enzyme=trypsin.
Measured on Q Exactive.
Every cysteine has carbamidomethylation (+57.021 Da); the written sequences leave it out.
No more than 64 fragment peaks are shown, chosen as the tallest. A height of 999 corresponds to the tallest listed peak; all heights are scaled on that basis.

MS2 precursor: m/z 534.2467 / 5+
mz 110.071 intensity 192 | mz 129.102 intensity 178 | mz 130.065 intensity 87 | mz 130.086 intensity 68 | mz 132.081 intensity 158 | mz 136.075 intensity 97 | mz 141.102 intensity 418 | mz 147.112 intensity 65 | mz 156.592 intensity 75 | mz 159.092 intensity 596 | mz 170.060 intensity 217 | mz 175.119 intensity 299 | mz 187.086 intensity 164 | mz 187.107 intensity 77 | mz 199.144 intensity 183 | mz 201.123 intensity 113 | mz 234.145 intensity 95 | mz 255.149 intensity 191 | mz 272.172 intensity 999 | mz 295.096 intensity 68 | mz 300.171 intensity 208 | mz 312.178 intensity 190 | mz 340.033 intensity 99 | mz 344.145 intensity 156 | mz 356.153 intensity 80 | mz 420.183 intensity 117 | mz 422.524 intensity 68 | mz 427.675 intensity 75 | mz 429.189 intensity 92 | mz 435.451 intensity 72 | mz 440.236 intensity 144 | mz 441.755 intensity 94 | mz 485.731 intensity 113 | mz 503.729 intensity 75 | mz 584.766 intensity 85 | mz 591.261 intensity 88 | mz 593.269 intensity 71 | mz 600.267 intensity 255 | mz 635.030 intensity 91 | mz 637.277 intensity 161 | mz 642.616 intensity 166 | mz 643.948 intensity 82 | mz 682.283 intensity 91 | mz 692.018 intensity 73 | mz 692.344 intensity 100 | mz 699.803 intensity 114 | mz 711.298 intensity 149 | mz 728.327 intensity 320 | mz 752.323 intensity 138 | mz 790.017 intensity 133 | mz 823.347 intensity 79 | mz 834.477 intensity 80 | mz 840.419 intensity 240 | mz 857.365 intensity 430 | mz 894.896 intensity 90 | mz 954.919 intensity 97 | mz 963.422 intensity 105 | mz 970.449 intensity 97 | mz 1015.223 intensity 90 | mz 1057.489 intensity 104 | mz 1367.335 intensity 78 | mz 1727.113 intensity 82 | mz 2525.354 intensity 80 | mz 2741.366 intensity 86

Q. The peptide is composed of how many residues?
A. Peptide length = 21 residues.

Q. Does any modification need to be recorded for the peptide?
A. No, there is none to report.

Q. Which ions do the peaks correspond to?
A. 110.07 is imm H, 156.59 is y2^2, 159.09 is imm W, 175.12 is y1, 201.12 is int. SL, 272.17 is a2, 300.17 is b2, 312.18 is y2, 344.15 is int. LDD, 356.15 is y5-17^2, 420.18 is y6-18^2, 429.19 is y6^2, 440.24 is y3, 485.73 is y7^2, 584.77 is y9-17^2, 593.27 is y9^2, 600.27 is y4, 642.62 is y15^3, 711.30 is y5-17, 728.33 is y5, 752.32 is y18^3, 790.02 is y19^3, 857.37 is y6, 894.90 is y14^2, 963.42 is y15^2, 970.45 is y7, 1057.49 is y8

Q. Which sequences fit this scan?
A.
1) IWLDDVHCKGEEQSLEQCQHR 98%

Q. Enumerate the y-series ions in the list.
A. y1, y2, y3, y4, y5, y6, y7, y8, y9, y14, y15, y18 and y19.

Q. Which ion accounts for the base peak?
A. m/z 272.172 is due to a2, that is, the first 2 residues (IW), charge 1+, minus CO.

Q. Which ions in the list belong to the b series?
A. b2.